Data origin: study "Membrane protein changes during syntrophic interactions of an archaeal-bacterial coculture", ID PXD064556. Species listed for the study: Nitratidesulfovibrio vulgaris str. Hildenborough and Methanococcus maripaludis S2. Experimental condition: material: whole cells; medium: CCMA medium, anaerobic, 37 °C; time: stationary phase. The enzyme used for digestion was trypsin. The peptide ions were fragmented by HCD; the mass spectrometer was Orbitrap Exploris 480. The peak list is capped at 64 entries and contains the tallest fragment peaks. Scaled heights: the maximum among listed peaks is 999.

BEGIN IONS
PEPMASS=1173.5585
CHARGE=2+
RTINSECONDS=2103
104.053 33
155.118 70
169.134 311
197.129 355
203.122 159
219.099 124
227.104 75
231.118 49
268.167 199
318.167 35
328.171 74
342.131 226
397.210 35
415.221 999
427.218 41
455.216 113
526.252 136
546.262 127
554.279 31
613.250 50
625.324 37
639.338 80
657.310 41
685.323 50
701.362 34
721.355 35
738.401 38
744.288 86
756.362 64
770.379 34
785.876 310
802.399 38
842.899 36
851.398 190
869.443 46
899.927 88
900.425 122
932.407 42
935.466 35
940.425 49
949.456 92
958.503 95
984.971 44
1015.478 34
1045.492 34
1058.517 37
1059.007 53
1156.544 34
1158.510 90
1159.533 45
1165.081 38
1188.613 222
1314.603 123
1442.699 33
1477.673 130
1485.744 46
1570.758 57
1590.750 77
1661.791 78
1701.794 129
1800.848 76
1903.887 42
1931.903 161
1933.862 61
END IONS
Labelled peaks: y2 +AE (219.099), y3 +V (318.167), y4 +P (415.221), y5 +M (546.262), y11 (1158.510), y12 +R (1314.603), y13 +Y (1477.673), y14 +L (1590.750), y15 +A (1661.791), y19++ (1058.517), b2 +VM (231.118), b3 +P (328.171), b6 +EDL (685.323), b7 +A (756.362), b8 +L (869.443), b10 +YR (1188.613), b13 +PAE (1485.744), b16 +GEE (1800.848), b17 +M (1931.903), y4-H2O (397.210), a2 (203.122), internal-PV-CO (169.134), internal-PV (197.129), internal-PE (227.104), internal-PVA (268.167), internal-PED (342.131), internal-PEDL (455.216), internal-PEDLA (526.252), internal-PAEGEE (613.250), internal-PEDLAL (639.338), M immonium (104.053)
Candidates:
1) VMPEDLALYRPAEGEEMPVAE (confidence 0.99)
PTMs: none
Formula: C102H160N24O35S2
Calculated monoisotopic mass: 2345.0919 Da
Error: +4.5 ppm
Bonds covered: 12 of 20
Taxon: Nitratidesulfovibrio vulgaris
Measured neutral mass: 2345.102 Da
Residues whose order the peaks leave open: V1-M2, E4-L6, P11-E13, G14-E16, A20-E21